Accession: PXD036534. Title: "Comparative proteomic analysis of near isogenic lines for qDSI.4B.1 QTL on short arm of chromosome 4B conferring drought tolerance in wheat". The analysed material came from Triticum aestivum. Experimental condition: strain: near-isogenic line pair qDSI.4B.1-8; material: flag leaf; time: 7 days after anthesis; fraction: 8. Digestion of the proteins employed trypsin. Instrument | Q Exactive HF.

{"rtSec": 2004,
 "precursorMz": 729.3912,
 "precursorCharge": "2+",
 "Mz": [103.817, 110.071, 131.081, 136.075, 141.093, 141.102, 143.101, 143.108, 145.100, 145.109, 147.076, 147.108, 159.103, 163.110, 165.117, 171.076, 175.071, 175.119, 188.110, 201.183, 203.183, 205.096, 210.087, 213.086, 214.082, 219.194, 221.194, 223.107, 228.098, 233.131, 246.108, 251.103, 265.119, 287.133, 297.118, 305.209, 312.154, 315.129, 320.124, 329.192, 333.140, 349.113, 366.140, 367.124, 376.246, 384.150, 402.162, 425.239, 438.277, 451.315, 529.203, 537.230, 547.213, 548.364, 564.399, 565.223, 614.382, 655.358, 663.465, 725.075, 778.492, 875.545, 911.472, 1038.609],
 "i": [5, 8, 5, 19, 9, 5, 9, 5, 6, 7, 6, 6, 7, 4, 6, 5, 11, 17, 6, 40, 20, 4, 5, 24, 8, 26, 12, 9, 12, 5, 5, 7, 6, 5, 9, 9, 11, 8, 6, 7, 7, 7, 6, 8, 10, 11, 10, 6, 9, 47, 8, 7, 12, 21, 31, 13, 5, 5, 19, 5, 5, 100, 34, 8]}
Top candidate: SSGTSYPDVLK[+304.2054] [very high, 99%]
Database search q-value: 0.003; Species: Bos taurus
Explained peaks:
| m/z | ion |
|---|---|
| 136.08 | imm(Y) |
| 147.08 | a2 |
| 175.07 | b2 |
| 214.08 | b3-H2O |
| 228.10 | internal SGT-H2O |
| 246.11 | internal SGT |
| 305.21 | whole tag |
| 312.15 | internal PDV |
| 315.13 | b4-H2O |
| 333.14 | b4 |
| 402.16 | b5-H2O |
| 425.24 | internal PDVL |
| 438.28 | y5^2 |
| 451.32 | y1 |
| 564.40 | y2 |
| 565.22 | b6-H2O |
| 663.47 | y3 |
| 778.49 | y4 |
| 875.55 | y5 |
| 1038.61 | y6 |